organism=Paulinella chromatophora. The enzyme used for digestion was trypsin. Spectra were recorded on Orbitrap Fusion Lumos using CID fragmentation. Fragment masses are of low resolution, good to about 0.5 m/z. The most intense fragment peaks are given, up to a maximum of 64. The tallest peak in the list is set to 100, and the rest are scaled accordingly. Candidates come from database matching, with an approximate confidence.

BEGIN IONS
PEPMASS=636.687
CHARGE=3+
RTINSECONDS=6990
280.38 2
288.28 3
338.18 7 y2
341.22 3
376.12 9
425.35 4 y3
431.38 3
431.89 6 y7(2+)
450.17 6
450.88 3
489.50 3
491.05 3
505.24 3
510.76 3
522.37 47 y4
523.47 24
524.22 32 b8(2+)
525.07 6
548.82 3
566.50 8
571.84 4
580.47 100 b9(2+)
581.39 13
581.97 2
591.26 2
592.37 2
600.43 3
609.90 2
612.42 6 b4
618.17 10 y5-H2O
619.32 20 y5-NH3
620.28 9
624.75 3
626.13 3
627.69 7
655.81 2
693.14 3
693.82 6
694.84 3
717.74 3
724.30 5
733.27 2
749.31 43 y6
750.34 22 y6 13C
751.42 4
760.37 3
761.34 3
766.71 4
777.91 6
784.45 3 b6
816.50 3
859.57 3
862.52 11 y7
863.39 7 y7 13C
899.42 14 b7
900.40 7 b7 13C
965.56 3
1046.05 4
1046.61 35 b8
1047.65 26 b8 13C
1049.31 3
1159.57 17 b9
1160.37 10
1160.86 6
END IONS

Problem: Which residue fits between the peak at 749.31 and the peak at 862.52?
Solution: The distance between the peaks is 113.21, which fits the residue mass of leucine or isoleucine (L/I), 113.08.

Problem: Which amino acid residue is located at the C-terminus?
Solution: Arginine, written R.

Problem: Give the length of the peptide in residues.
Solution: It contains 15 residues.

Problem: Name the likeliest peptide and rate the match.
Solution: {"(tmt)-VGLLGDDFILNPSYR": "99%"}